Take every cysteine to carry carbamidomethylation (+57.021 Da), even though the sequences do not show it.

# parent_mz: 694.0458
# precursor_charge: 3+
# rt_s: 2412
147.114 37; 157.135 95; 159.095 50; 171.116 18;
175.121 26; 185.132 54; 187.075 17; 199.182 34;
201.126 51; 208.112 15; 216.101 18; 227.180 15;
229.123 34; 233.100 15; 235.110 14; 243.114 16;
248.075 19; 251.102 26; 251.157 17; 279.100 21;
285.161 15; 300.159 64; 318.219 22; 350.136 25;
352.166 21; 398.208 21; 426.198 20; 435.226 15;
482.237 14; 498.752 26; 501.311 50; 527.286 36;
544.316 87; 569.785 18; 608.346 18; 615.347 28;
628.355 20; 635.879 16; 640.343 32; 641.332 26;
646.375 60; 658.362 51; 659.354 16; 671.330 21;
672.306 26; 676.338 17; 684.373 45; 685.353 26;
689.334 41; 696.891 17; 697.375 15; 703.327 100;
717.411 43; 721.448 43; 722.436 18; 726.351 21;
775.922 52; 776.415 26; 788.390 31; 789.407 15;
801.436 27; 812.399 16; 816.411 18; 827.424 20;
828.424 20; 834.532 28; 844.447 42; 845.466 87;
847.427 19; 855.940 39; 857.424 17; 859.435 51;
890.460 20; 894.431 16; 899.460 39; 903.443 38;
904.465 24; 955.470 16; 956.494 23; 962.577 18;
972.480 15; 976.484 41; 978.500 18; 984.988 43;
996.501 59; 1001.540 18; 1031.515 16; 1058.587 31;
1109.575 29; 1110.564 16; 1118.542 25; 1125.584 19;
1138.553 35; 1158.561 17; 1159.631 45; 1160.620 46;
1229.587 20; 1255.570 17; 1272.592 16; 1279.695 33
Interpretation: GSRPPLILQSQSLPCSSPR (probable)
PTMs: only the fixed ones
Monoisotopic mass: 2079.0895 Da
Stretches of unproven order: G1-R3, P5-L6, P14-P18
Marked peaks:
175.121 → y1+
703.327 → y6+
352.166 → y6++
816.411 → y7+
903.443 → y8+
1031.515 → y9+
1118.542 → y10+
890.460 → y16++
398.208 → b4+
608.346 → b6+
721.448 → b7+
834.532 → b8+
962.577 → b9+
1229.587 → y11-NH3+
671.330 → y12-H2O++
1160.620 → b11-NH3+

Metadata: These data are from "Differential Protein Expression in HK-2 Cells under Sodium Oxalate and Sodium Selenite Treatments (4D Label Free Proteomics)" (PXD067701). The sample material stems from Homo sapiens. Recorded for this sample: strain: HK-2; material: cells. The protein sample was treated with trypsin for digestion. The instrument in this experiment was Q Exactive; ions were fragmented by HCD.